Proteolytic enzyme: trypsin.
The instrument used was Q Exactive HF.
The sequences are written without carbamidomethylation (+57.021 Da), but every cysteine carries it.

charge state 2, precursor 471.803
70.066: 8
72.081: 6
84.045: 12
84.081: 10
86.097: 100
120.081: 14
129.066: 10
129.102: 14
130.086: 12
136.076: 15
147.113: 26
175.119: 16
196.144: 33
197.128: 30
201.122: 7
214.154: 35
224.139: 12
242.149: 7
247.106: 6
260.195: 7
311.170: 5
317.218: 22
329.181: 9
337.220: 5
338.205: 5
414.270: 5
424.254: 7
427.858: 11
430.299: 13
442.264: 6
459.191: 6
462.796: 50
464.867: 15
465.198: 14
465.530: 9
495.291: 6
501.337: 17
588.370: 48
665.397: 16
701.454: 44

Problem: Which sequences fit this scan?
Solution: {"QILSALGIK": 0.99}

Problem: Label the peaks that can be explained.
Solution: 147.113 y1; 260.195 y2; 317.218 y3; 430.299 y4; 501.337 y5; 588.370 y6; 701.454 y7; 242.149 b2; 442.264 b4; 129.102 y1-H2O; 130.086 y1-NH3; 224.139 b2-H2O; 337.220 b3-H2O; 338.205 b3-NH3; 424.254 b4-H2O; 495.291 b5-H2O; 665.397 b7-H2O; 214.154 a2; 414.270 a4; 462.796 parent-H2O++; 201.122 LS internal; 329.181 SALG internal; 84.045 imm Q-NH3; 84.081 imm K-NH3; 86.097 imm L/I

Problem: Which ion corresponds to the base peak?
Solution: The peak at m/z 86.097 is imm L/I: the immonium ion of leucine or isoleucine.

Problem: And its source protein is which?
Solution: Chorismate synthase (aroC, A0ABM5LY20), residues 150 to 158.